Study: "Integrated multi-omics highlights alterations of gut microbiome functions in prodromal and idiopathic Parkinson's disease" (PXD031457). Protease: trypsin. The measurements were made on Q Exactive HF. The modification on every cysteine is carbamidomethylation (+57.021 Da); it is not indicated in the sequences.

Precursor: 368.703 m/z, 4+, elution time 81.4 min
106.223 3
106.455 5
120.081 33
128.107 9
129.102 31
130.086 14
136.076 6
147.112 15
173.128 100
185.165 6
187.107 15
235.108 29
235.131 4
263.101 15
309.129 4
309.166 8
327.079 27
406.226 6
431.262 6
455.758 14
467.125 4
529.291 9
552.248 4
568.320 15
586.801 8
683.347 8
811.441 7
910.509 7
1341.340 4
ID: SIVDFVKDHGNIK (confidence 98%)
PTMs: none; Intensity explained: 77%; Precursor neutral mass: 1470.783 Da
Labelled peaks: 147.112 -> y1, 431.262 -> y4, 568.320 -> y5, 683.347 -> y6, 811.441 -> y7, 406.226 -> y7²⁺, 910.509 -> y8, 455.758 -> y8²⁺, 529.291 -> y9²⁺, 586.801 -> y10²⁺, 129.102 -> y1-H2O, 130.086 -> y1-NH3, 173.128 -> a2, 235.108 -> DF-CO internal, 263.101 -> DF internal, 309.129 -> HGN internal, 120.081 -> F immonium